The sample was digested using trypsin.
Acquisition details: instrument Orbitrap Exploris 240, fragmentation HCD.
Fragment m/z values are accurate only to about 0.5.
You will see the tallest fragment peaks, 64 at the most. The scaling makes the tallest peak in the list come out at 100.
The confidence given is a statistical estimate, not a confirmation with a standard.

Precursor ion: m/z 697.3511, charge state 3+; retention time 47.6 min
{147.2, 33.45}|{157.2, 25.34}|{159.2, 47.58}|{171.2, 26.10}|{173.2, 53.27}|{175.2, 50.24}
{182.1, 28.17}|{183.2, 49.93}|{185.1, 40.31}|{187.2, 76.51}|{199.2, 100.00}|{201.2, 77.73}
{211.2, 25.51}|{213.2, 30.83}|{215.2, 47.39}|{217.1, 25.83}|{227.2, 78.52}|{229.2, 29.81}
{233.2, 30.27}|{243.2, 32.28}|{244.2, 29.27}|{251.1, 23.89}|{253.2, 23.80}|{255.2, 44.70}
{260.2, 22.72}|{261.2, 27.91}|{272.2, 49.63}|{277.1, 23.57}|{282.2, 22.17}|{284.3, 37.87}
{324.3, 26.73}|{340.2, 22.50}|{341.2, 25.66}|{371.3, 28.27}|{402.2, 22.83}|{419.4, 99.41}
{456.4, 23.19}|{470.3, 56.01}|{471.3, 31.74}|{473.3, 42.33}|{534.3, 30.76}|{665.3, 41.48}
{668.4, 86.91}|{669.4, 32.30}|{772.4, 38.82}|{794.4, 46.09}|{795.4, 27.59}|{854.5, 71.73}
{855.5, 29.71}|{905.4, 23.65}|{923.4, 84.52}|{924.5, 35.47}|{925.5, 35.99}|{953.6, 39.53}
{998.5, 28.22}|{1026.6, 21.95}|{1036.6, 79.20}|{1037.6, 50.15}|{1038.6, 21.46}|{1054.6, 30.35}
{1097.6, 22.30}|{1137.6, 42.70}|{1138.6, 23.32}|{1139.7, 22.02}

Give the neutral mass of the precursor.
The m/z less the proton mass (1.00728), all multiplied by 3, is 2089.031 Da.

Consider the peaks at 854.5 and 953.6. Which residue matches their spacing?
The gap amounts to 99.1; the matching residue is valine (V) at residue mass 99.1.

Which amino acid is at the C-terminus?
Arginine, symbol R.

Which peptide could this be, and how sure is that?
VTVRPDWVTIEEMDFPR
Estimated confidence: 0.99

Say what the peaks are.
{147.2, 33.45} ?|{157.2, 25.34} y1-H2O|{159.2, 47.58} immonium W|{171.2, 26.10} ?|{173.2, 53.27} a2|{175.2, 50.24} y1
{182.1, 28.17} ?|{183.2, 49.93} b2-H2O|{185.1, 40.31} ?|{187.2, 76.51} ?|{199.2, 100.00} ?|{201.2, 77.73} b2
{211.2, 25.51} ?|{213.2, 30.83} ?|{215.2, 47.39} ?|{217.1, 25.83} ?|{227.2, 78.52} ?|{229.2, 29.81} ?
{233.2, 30.27} ?|{243.2, 32.28} ?|{244.2, 29.27} ?|{251.1, 23.89} ?|{253.2, 23.80} ?|{255.2, 44.70} ?
{260.2, 22.72} ?|{261.2, 27.91} ?|{272.2, 49.63} y2|{277.1, 23.57} b5 2+|{282.2, 22.17} b3-H2O|{284.3, 37.87} ?
{324.3, 26.73} ?|{340.2, 22.50} ?|{341.2, 25.66} ?|{371.3, 28.27} ?|{402.2, 22.83} ?|{419.4, 99.41} y3
{456.4, 23.19} b4|{470.3, 56.01} ?|{471.3, 31.74} ?|{473.3, 42.33} ?|{534.3, 30.76} y4|{665.3, 41.48} y5
{668.4, 86.91} b6|{669.4, 32.30} b6 isotope|{772.4, 38.82} ?|{794.4, 46.09} y6|{795.4, 27.59} y6 isotope|{854.5, 71.73} b7
{855.5, 29.71} b7 isotope|{905.4, 23.65} y7-H2O|{923.4, 84.52} y7|{924.5, 35.47} y7 isotope|{925.5, 35.99} ?|{953.6, 39.53} b8
{998.5, 28.22} ?|{1026.6, 21.95} ?|{1036.6, 79.20} y8|{1037.6, 50.15} y8 isotope|{1038.6, 21.46} ?|{1054.6, 30.35} b9
{1097.6, 22.30} ?|{1137.6, 42.70} y9|{1138.6, 23.32} y9 isotope|{1139.7, 22.02} ?

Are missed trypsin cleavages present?
No missed sites.

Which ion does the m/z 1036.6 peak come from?
Identity of m/z 1036.6: y8 - the last 8 residues (IEEMDFPR), charge 1+.